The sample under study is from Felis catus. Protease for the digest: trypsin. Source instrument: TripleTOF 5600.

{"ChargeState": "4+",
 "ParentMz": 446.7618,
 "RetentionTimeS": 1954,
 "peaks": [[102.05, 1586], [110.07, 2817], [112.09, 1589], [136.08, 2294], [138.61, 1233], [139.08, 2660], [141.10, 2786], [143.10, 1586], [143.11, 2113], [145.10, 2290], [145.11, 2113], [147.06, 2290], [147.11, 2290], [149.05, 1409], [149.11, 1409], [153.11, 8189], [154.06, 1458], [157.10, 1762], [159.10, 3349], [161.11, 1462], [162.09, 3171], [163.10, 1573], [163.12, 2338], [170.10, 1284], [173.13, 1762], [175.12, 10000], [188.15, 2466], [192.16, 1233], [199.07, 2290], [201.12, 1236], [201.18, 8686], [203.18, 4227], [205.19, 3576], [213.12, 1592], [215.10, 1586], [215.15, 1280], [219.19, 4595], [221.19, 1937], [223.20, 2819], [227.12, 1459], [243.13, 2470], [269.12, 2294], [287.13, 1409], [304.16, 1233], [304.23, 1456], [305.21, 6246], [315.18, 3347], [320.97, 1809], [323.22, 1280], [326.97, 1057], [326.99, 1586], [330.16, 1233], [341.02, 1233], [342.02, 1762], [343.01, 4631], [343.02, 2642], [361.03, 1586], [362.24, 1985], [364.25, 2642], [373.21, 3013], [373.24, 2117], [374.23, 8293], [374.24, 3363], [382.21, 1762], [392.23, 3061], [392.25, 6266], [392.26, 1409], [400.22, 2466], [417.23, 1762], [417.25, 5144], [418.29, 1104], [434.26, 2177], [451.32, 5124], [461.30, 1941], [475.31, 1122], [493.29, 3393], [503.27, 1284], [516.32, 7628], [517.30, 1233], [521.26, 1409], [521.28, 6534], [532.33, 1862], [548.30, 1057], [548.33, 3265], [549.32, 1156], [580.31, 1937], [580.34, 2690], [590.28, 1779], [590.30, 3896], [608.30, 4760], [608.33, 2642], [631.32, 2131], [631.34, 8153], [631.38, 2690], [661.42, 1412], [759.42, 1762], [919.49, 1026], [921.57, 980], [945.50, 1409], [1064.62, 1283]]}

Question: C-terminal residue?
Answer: Arginine [R].

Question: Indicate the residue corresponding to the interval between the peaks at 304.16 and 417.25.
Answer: It works out to 113.09, which fits leucine or isoleucine (L/I) (residue mass 113.08).

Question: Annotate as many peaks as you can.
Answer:
175.12,y1
304.16,y2
417.25,y3
516.32,y4
631.34,y5
532.33,y6(2+)
392.25,b1
521.28,b2
287.13,y2-17
400.22,y3-17
503.27,b2-18
590.30,b3-18
364.25,a1
493.29,a2
580.34,a3

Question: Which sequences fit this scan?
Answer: [iTRAQ8plex]-SESLK[iTRAQ8plex]DVLER
Probability correct: 0.99

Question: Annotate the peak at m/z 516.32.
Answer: The signal at m/z 516.32 corresponds to y4, namely the last 4 residues (VLER), charge 1+.

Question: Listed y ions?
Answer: y1, y2, y3, y4, y5 and y6.

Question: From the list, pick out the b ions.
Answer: b1 and b2.

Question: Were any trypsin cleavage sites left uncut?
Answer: Count: 1. Location: after K5.